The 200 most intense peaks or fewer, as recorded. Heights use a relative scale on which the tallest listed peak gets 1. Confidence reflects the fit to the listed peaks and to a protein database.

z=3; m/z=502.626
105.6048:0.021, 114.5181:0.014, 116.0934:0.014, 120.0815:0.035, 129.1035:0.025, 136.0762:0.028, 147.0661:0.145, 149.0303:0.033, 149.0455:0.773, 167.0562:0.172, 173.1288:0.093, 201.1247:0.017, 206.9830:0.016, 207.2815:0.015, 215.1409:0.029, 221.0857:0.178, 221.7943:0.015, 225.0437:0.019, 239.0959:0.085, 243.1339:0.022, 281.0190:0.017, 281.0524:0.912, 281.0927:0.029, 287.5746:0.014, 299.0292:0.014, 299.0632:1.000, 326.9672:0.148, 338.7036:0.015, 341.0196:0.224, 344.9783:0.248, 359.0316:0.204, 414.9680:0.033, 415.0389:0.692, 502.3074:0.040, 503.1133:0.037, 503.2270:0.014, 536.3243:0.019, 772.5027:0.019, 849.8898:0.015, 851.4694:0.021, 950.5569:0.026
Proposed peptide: SIELIVSEVFNKK - fairly confident, 90%
PTMs: none
Monoisotopic mass: 1504.8501 Da
Bonds covered: 3 of 12
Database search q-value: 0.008
From protein: Phenylalanine--tRNA ligase, mitochondrial (MSF1, P08425)
Observed mass: 1504.856 Da
Fragment matches: 173.13: a2+, 120.08: imm F, 129.10: y1-H2O+, 851.47: y7+, 536.32: y4+, 201.12: b2+

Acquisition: This one is from Saccharomyces cerevisiae. Experimental condition: material: mitochondria; genotype: wild type; method: Orbitrap Exploris 480, DDA positive mode. Proteins were cut into peptides with trypsin. Fragmentation was carried out by HCD.